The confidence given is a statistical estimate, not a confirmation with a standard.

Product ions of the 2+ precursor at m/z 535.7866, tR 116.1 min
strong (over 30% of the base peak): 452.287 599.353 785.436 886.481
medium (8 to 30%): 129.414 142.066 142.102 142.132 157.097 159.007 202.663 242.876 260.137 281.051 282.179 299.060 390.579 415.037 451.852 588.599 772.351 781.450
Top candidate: SPTWFGIPR(+10)
Reliability: confident, 99%
Theoretical neutral mass: 1069.5584 Da; Mass error: +0.2 ppm; Matched intensity: 58%; Backbone bonds with an ion: 5 of 8; Source protein: General transcription factor II-I (GTF2I, P78347); Protein positions: 620-628; Species: Homo sapiens; Neutral mass: 1069.559 Da
Annotation: a2 at 157.097, y2 at 282.179, y4 at 452.287, y5 at 599.353, y6 at 785.436, y7 at 886.481

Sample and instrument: The analysed material came from Homo sapiens. Triplex SILAC HEK293T, PP7-tagged RNA baits captured with PCP-3xFLAG on M2 FLAG beads; on-bead DTT reduction and trypsin digestion; 50 cm PepMap C18 nano-LC, 180 min gradient; Orbitrap Fusion. Sample conditions: strain: HEK293T; material: cells; extract: FLAG pull-down of PP7-tagged RNA. The enzyme used for digestion was trypsin. Peptides were fragmented with HCD and the spectra were recorded on Orbitrap Fusion.